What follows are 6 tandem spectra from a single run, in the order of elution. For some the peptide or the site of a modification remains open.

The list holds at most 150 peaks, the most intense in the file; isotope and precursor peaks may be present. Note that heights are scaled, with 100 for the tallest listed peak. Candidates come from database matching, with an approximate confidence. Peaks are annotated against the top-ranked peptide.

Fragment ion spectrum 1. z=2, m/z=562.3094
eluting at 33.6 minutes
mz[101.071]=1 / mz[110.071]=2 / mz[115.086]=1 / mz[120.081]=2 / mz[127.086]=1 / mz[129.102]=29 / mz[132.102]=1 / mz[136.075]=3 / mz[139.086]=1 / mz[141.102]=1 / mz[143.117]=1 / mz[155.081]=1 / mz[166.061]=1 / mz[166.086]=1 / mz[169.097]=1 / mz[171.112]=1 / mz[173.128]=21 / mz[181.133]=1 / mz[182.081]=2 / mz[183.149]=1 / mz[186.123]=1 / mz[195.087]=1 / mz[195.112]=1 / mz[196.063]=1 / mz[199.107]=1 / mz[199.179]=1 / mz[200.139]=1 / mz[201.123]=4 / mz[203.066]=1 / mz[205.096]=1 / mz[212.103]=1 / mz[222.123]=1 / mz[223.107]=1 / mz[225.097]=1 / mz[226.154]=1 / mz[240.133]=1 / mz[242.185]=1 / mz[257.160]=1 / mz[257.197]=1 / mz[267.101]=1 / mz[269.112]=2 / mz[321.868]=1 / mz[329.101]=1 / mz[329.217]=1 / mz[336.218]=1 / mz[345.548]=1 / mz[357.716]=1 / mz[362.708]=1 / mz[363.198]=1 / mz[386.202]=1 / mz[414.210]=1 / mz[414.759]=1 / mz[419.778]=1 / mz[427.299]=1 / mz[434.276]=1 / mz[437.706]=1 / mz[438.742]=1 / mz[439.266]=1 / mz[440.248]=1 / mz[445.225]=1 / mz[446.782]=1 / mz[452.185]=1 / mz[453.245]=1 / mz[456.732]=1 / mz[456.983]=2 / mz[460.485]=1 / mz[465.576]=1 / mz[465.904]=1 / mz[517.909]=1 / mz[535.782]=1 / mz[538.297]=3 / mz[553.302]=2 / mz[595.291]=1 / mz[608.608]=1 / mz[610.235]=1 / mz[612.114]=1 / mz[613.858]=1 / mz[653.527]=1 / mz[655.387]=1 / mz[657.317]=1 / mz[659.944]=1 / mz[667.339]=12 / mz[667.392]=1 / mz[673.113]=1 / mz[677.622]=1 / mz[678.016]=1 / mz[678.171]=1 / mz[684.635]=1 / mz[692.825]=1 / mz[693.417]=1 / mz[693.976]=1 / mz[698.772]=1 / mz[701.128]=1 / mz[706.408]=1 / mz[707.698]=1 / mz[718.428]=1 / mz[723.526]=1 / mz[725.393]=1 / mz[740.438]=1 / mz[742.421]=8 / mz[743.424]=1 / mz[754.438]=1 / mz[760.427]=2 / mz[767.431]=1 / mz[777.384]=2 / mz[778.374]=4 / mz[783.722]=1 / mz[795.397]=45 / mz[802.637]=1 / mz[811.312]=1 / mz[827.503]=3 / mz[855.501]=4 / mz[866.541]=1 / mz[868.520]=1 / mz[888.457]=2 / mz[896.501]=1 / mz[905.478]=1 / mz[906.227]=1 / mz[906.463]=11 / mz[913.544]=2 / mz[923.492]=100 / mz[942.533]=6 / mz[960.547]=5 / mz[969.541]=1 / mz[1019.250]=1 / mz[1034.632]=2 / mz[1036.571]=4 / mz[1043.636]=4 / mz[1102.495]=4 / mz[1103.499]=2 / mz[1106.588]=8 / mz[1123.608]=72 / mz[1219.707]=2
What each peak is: 101.071 (imm. Q), 136.075 (imm. Y), 173.128 (a_2), 182.081 (y_1), 201.123 (b_2), 242.185 (int IK), 257.160 (int KQ), 269.112 (y_2), 329.217 (b_3), 362.708 (b_6-18^2+), 363.198 (b_6-17^2+), 386.202 (int KQE), 414.210 (int QER), 439.266 (b_4-18), 440.248 (b_4-17), 453.245 (y_7-18^2+), 538.297 (y_4), 553.302 (parent-18^2+), 667.339 (y_5), 725.393 (b_6-17), 742.421 (b_6), 743.424 (b_6 isotope), 777.384 (y_6-18), 778.374 (y_6-17), 795.397 (y_6), 827.503 (a_7), 855.501 (b_7), 905.478 (y_7-18), 906.463 (y_7-17), 923.492 (y_7), 942.533 (b_8), 1036.571 (y_8), 1123.608 (parent)
What it could be: {"SIKQERISY": 0.99}
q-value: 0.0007; Protein match: Transcription factor ETV6 (ETV6, P41212)

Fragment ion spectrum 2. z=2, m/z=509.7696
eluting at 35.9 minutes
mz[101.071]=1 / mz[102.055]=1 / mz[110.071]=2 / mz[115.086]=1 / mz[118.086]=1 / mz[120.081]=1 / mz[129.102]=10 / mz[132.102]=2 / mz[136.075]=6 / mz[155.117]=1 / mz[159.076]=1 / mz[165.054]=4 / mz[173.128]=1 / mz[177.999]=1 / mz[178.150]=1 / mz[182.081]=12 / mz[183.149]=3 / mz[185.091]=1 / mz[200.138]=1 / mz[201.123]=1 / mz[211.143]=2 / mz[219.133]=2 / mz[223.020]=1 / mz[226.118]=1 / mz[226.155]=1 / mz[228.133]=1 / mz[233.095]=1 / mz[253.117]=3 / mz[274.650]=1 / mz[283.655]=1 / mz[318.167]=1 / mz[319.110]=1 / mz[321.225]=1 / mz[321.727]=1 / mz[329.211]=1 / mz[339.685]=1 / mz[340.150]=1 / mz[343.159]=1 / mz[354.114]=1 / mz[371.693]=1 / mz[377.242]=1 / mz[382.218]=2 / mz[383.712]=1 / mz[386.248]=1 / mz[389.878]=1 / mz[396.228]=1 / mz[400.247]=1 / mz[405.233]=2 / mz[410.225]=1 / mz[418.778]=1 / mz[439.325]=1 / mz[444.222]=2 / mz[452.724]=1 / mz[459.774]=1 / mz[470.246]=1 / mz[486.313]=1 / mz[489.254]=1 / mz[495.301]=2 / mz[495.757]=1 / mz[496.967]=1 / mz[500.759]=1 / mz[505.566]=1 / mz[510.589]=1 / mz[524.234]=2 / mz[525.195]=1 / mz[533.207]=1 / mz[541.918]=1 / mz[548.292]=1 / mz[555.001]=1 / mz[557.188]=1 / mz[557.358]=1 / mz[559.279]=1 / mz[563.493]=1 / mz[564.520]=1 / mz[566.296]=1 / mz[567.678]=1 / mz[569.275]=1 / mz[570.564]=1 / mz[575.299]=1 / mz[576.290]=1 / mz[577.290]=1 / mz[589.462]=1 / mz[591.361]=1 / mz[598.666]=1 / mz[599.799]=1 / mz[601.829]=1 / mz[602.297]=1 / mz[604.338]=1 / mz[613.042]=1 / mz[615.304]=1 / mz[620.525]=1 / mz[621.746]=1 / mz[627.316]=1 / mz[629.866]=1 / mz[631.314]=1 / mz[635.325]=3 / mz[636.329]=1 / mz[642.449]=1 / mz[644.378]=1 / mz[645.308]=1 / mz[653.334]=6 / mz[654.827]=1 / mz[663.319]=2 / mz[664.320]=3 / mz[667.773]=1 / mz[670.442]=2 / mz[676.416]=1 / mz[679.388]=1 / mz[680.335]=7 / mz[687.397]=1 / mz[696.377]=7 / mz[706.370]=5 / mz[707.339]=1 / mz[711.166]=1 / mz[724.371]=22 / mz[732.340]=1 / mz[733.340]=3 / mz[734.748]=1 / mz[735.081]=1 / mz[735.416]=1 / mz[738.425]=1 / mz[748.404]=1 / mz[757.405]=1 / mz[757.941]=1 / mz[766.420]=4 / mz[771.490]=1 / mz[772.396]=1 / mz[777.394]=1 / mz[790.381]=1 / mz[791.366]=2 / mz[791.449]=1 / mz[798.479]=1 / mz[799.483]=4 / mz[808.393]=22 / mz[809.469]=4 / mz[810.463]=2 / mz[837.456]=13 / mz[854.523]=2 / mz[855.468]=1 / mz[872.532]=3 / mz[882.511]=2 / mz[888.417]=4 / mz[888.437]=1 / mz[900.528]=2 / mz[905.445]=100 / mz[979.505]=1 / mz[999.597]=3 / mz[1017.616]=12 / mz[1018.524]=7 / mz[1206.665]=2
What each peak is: 101.071 (imm. Q), 136.075 (imm. Y), 159.076 (int SA), 182.081 (y_1), 183.149 (a_2), 185.091 (int PS), 211.143 (b_2), 226.118 (int PQ), 253.117 (y_2), 340.150 (y_3), 343.159 (int PSSA), 382.218 (int PQR), 383.712 (b_7^2+), 410.225 (b_8-18^2+), 444.222 (y_8-18^2+), 495.301 (b_4), 500.759 (parent-18^2+), 524.234 (y_5), 653.334 (int PQRPSS), 679.388 (b_6), 680.335 (y_6), 738.425 (a_7), 748.404 (b_7-18), 766.420 (b_7), 790.381 (y_7-18), 791.366 (y_7-17), 808.393 (y_7), 837.456 (b_8), 888.417 (y_8-17), 905.445 (y_8), 1018.524 (parent)
What it could be: {"LPQRPSSAY": 0.99}
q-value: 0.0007; Protein match: Protein TANC2 (TANC2, Q9HCD6)

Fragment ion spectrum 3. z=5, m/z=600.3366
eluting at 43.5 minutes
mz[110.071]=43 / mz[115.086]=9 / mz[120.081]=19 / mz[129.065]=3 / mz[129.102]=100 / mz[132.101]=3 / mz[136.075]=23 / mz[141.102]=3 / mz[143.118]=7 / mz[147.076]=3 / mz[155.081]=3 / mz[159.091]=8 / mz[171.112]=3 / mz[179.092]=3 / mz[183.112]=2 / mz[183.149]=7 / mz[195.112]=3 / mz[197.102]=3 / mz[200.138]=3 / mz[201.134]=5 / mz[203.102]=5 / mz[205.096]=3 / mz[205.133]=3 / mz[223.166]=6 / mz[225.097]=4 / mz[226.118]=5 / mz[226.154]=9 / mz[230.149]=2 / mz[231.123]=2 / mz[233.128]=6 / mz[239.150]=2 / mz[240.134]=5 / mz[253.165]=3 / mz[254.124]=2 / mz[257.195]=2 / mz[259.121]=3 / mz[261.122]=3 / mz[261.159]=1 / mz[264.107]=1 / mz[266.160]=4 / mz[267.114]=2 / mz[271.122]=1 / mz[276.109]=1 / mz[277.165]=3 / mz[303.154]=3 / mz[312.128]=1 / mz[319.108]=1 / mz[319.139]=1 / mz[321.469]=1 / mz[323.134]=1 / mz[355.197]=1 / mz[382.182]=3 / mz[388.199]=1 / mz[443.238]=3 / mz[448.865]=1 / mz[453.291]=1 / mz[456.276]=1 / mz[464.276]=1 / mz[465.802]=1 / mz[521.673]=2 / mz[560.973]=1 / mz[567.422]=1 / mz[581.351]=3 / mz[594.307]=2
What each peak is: no ion series assigned
What it could be: no confident match

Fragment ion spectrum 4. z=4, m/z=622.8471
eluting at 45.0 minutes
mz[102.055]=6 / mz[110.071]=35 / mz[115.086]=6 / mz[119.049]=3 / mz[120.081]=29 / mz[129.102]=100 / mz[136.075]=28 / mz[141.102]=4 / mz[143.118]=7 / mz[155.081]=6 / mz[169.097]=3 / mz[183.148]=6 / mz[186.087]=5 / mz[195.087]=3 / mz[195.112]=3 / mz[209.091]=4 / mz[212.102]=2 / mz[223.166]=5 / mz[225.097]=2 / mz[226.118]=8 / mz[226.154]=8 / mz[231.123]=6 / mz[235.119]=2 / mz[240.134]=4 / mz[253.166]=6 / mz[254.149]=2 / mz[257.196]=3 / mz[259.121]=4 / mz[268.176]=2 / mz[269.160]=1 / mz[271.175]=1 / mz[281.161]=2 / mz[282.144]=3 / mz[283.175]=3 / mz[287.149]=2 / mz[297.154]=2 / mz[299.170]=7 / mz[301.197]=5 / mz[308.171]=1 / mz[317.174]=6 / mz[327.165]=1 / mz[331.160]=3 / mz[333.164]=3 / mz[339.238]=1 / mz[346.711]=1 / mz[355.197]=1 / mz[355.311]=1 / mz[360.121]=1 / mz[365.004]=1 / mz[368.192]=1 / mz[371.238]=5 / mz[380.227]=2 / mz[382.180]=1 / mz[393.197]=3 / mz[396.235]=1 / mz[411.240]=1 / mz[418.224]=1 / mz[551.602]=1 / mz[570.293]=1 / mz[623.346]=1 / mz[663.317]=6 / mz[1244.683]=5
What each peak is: no ion series assigned
What it could be: unassigned

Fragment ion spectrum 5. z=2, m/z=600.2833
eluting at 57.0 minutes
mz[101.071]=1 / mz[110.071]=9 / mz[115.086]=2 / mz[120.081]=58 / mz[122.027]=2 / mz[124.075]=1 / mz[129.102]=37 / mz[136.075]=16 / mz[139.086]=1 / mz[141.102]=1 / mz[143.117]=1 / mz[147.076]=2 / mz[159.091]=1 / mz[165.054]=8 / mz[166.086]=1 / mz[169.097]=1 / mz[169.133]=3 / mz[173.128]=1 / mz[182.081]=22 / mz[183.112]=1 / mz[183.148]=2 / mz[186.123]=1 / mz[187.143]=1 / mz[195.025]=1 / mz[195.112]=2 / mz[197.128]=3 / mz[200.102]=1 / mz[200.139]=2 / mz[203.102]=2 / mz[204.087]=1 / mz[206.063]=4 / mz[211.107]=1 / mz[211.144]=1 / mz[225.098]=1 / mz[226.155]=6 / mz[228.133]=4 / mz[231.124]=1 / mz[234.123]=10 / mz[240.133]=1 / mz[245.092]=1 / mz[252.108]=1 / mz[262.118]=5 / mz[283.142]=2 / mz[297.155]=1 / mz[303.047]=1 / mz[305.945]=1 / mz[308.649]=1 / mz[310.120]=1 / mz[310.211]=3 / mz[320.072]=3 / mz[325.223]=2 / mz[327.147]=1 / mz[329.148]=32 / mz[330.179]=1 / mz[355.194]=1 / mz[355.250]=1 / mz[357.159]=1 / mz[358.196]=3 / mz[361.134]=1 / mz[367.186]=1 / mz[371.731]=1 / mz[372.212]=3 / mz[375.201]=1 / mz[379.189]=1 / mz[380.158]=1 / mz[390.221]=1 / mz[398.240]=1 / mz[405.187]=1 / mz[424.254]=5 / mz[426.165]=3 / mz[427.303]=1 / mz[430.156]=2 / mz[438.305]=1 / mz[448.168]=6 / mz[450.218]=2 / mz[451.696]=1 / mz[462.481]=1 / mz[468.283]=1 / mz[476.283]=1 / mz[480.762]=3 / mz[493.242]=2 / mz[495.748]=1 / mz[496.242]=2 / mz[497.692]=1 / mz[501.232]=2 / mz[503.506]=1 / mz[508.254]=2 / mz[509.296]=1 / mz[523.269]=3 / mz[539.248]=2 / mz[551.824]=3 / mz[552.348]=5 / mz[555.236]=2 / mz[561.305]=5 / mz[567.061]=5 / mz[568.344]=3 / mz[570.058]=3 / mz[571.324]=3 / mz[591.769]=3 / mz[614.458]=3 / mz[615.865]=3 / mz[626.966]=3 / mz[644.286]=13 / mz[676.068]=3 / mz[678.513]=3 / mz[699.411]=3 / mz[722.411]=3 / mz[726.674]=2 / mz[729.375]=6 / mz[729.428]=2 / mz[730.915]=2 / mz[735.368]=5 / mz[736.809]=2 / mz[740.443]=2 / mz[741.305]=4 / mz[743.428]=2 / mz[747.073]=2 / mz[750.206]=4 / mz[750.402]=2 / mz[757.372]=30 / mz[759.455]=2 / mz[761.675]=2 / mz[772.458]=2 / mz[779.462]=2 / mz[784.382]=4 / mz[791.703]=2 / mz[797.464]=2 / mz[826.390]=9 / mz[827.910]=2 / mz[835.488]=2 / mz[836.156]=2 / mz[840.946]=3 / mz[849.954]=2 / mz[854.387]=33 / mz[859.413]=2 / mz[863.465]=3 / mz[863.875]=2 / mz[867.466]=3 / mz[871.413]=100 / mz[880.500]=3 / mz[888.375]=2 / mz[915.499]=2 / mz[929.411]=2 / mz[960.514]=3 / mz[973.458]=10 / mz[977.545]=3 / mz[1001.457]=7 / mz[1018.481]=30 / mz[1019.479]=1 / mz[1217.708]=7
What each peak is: no ion series assigned
What it could be: no reliable match

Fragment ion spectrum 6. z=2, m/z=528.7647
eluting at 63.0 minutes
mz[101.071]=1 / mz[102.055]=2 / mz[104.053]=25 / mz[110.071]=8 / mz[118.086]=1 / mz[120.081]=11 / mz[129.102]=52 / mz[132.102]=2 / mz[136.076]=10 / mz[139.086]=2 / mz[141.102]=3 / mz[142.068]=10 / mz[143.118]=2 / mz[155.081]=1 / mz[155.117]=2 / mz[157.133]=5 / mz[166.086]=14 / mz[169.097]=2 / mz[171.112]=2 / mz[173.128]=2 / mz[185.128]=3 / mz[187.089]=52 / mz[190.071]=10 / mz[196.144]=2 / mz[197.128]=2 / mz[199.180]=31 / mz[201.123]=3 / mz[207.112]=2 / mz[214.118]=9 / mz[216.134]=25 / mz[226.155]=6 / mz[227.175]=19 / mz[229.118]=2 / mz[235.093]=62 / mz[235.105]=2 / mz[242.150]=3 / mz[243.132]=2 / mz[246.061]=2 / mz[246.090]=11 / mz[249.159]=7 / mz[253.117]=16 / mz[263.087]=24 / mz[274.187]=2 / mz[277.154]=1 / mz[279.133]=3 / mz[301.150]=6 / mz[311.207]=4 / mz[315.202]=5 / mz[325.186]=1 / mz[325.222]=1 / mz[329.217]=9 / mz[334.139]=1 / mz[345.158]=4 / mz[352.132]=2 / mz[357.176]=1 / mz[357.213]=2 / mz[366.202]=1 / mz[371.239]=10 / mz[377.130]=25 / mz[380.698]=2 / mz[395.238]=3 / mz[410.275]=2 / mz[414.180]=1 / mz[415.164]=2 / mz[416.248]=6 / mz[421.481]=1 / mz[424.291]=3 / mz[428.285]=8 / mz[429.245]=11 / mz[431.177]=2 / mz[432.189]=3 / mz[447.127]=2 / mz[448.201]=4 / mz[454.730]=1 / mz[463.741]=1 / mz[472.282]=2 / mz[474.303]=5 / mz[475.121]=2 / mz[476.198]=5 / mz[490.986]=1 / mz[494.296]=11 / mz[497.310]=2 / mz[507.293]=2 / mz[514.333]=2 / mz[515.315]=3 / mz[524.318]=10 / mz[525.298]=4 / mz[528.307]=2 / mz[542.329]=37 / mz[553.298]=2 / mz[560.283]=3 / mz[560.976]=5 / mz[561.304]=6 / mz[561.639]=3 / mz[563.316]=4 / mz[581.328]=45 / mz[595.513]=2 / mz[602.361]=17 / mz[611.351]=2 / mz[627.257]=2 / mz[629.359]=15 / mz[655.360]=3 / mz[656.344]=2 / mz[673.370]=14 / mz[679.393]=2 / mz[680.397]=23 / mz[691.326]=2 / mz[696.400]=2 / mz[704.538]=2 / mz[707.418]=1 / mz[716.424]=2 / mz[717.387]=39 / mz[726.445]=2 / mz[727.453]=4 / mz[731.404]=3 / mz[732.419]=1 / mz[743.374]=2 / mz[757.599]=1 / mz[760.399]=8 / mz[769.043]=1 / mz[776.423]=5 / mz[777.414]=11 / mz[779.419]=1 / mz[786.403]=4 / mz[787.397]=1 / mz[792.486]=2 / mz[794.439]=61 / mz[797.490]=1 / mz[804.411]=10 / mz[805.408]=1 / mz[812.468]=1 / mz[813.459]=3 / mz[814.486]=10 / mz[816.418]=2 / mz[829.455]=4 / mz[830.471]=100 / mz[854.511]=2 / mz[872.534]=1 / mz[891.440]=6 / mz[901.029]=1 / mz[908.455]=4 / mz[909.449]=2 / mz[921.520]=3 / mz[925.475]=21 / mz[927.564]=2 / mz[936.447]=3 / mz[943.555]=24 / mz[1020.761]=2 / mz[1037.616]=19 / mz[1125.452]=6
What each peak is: 104.053 (imm. M), 120.081 (imm. F), 166.086 (y_1), 235.093 (a_2), 235.105 (y_2-18), 253.117 (y_2), 263.087 (b_2), 301.150 (int NVS), 311.207 (int SKI-18), 315.202 (int VSK), 329.217 (int SKI), 345.158 (int MNV), 366.202 (y_3), 377.130 (b_3), 416.248 (int SKIS), 428.285 (int VSKI), 429.245 (int NVSK), 432.189 (int MNVS), 448.201 (a_4), 454.730 (y_8-17^2+), 476.198 (b_4), 494.296 (y_4), 563.316 (y_5-18), 581.328 (y_5), 680.397 (y_6), 691.326 (b_6), 776.423 (y_7-18), 777.414 (y_7-17), 786.403 (b_7-18), 794.439 (y_7), 804.411 (b_7), 805.408 (b_7 isotope), 891.440 (b_8), 908.455 (y_8-17), 925.475 (y_8)
What it could be: {"MMNVSKISF": 0.99}
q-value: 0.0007; Protein match: Sodium-coupled neutral amino acid symporter 2 (SLC38A2, Q96QD8)

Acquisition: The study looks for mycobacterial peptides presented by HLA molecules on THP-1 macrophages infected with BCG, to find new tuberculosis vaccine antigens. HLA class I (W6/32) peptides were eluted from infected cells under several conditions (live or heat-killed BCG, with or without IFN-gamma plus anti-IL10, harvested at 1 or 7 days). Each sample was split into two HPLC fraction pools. The sample: organism: Homo sapiens infected with Mycobacterium bovis BCG; strain: THP-1; material: macrophage-like cells (PMA-differentiated); treatment: infection with BCG-GFP; extract: HLA class I-bound peptides (W6/32 immunoprecipitation); fraction: pooled even HPLC fractions. The samples were not digested with a protease. Source instrument: Orbitrap Fusion Lumos.